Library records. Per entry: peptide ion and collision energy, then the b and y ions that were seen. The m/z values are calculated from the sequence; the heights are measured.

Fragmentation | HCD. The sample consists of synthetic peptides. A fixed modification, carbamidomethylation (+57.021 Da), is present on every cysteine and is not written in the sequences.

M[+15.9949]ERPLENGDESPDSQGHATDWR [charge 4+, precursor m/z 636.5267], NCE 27
175.119 17 y1 / 361.198 430 y2 / 386.687 98 b6++ / 423.858 245 y11+++ / 433.186 84 b3
443.708 80 b7++ / 452.869 101 y12+++ / 472.219 74 b8++ / 529.244 98 y9++ / 529.732 215 b9++
530.239 63 b4 / 577.273 21 y4 / 586.758 126 y10++ / 594.253 74 b10++ / 635.284 1000 y11++
637.770 24 b11++ / 643.323 143 b5 / 648.310 33 y5 / 678.800 500 y12++ / 743.321 282 y13++
743.809 175 b13++ / 756.341 72 y20+++ / 772.366 255 b6 / 800.835 94 y14++ / 829.346 169 y15++
842.390 85 y7 / 943.430 35 b8 / 1058.457 98 b9

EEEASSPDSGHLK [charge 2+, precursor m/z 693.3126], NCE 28
147.113 312 y1 / 259.092 277 b2 / 388.135 264 b3 / 459.172 278 b4 / 564.270 301 y11++
753.389 995 y7 / 840.421 602 y8 / 927.453 1000 y9 / 998.490 411 y10 / 1127.533 327 y11

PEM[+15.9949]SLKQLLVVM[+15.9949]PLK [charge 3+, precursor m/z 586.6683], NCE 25
147.113 103 y1 / 227.103 199 b2 / 260.197 22 y2 / 302.180 24 y5++ / 351.678 8 b6++
351.715 53 y6++ / 357.250 244 y3 / 374.138 143 b3 / 408.257 57 y7++ / 415.707 244 b7++
461.170 68 b4 / 464.799 18 y8++ / 472.250 558 b8++ / 504.285 165 y4 / 528.792 435 b9++
528.828 38 y9++ / 574.254 388 b5 / 578.326 270 b10++ / 592.875 59 y10++ / 603.353 667 y5
627.860 100 b11++ / 649.417 16 y11++ / 692.933 93 y12++ / 701.378 139 b12++ / 702.349 284 b6
702.422 1000 y6 / 749.904 20 b13++ / 766.451 292 y13++ / 806.446 37 b14++ / 815.506 660 y7
830.408 100 b7 / 830.972 184 y14++ / 928.590 255 y8 / 943.492 97 b8 / 1056.576 47 b9
1155.644 15 b10 / 1401.748 11 b12

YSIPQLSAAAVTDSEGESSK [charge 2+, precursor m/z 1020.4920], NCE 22
251.103 8 b2 / 321.177 6 y3 / 364.187 6 b3 / 507.241 11 y5 / 589.298 6 b5
702.382 30 b6 / 723.316 19 y7 / 789.414 10 b7 / 790.376 5 y16++ / 838.902 1000 y17++
860.451 21 b8 / 895.444 87 y18++ / 931.488 28 b9 / 939.390 79 y9 / 1002.525 41 b10
1038.459 62 y10 / 1101.594 20 b11 / 1109.496 75 y11 / 1180.533 65 y12 / 1251.570 61 y13
1338.602 104 y14 / 1451.686 35 y15 / 1579.745 9 y16 / 1676.797 74 y17

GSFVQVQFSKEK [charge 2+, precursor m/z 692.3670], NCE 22
147.113 153 y1 / 276.155 124 y2 / 292.129 323 b3 / 391.198 420 b4 / 404.250 179 y3
491.282 279 y4 / 497.272 244 y8++ / 519.256 188 b5 / 546.806 412 y9++ / 618.325 240 b6
619.314 49 b11++ / 620.340 560 y10++ / 638.351 306 y5 / 663.856 61 y11++ / 746.383 119 b7
766.409 581 y6 / 865.478 666 y7 / 893.452 107 b8 / 980.484 39 b9 / 993.536 1000 y8
1092.605 216 y9 / 1237.621 176 b11 / 1239.673 41 y10

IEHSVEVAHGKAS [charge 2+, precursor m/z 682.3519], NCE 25
243.134 48 b2 / 305.182 40 y3 / 362.203 126 y4 / 380.193 209 b3 / 467.225 79 b4
499.262 90 y5 / 561.289 1000 y11++ / 566.293 87 b5 / 570.299 90 y6 / 594.312 514 b11++
625.810 180 y12++ / 629.831 662 b12++ / 669.368 64 y7 / 695.336 71 b6 / 794.404 73 b7
798.410 120 y8 / 865.441 70 b8 / 897.479 96 y9 / 984.511 286 y10 / 1002.500 99 b9
1059.522 30 b10 / 1121.570 77 y11

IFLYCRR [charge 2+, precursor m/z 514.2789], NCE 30
175.119 582 y1 / 261.160 1000 b2 / 327.661 133 y4++ / 331.220 31 y2 / 374.244 194 b3
384.203 381 y5++ / 457.737 775 y6++ / 491.251 136 y3 / 654.314 214 y4 / 767.398 302 y5
853.439 178 b6 / 914.466 38 y6

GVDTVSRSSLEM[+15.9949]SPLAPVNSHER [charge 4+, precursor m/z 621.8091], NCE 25
157.097 420 b2 / 175.119 61 y1 / 272.124 228 b3 / 304.162 35 y2 / 373.172 187 b4
373.868 243 y10+++ / 402.879 48 y11+++ / 419.712 614 y7++ / 441.220 30 y3 / 451.891 61 y12+++
455.230 301 y8++ / 472.240 78 b5 / 494.905 24 y13+++ / 501.764 31 b10++ / 511.773 48 y9++
528.253 63 y4 / 532.600 38 y14+++ / 559.272 45 b6 / 560.299 1000 y10++ / 566.286 66 b11++
590.621 32 y16+++ / 603.815 438 y11++ / 639.803 92 b12++ / 642.295 139 y5 / 642.655 56 y17+++
671.665 440 y18+++ / 677.333 256 y12++ / 683.319 39 b13++ / 704.688 254 y19+++ / 715.373 34 b7
738.371 286 y20+++ / 741.854 120 y13++ / 770.706 211 b22+++ / 776.713 858 y21+++ / 798.396 53 y14++
838.417 837 y7 / 889.437 80 b9 / 909.454 196 y8 / 1002.521 94 b10 / 1022.538 71 y9
1119.591 101 y10 / 1131.564 66 b11

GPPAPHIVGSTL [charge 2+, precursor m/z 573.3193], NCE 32
132.102 861 y1 / 155.081 669 b2 / 233.150 273 y2 / 252.134 188 b3 / 279.145 21 b6++
323.171 107 b4 / 385.221 40 b8++ / 420.224 26 b5 / 457.248 26 b10++ / 476.271 60 y5
496.282 38 y10++ / 507.772 61 b11++ / 544.809 52 y11++ / 557.283 71 b6 / 670.367 126 b7
726.414 70 y7 / 769.436 222 b8 / 823.467 514 y8 / 826.457 99 b9 / 894.504 101 y9
913.489 217 b10 / 991.557 1000 y10 / 1014.537 271 b11